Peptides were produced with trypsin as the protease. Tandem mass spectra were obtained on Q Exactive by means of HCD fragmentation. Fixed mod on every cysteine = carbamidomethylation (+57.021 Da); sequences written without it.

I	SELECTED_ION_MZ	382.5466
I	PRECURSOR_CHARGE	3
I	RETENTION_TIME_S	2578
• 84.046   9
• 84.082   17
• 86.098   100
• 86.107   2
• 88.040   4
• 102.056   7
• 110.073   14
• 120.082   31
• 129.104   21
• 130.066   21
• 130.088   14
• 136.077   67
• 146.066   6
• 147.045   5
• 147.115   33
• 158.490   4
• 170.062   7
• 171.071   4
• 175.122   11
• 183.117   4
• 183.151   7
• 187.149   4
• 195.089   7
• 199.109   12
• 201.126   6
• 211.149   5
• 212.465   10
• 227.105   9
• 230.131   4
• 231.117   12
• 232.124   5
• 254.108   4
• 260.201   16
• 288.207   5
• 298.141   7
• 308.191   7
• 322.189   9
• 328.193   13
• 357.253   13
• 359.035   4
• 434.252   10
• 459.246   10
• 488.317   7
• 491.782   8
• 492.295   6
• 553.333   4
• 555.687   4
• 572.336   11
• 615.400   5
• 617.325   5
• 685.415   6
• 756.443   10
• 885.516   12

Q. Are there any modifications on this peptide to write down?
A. Modifications to report: none.

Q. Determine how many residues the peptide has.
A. 9 residues in total.

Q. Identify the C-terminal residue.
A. Arginine (R).

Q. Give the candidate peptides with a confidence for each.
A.
1. YPEALLHFR (confidence 0.99)

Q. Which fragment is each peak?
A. 84.046 (immonium E-H2O), 86.098 (immonium L/I), 102.056 (immonium E), 110.073 (immonium H), 120.082 (immonium F), 136.077 (immonium Y), 175.122 (y1), 199.109 (int(PE-CO)), 227.105 (int(PE)), 230.131 (y3^2+), 298.141 (int(PEA)), 322.189 (y2), 434.252 (y7-H2O^2+), 459.246 (y3), 491.782 (y8^2+), 572.336 (y4), 685.415 (y5), 756.443 (y6), 885.516 (y7)

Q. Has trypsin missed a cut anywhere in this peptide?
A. Zero.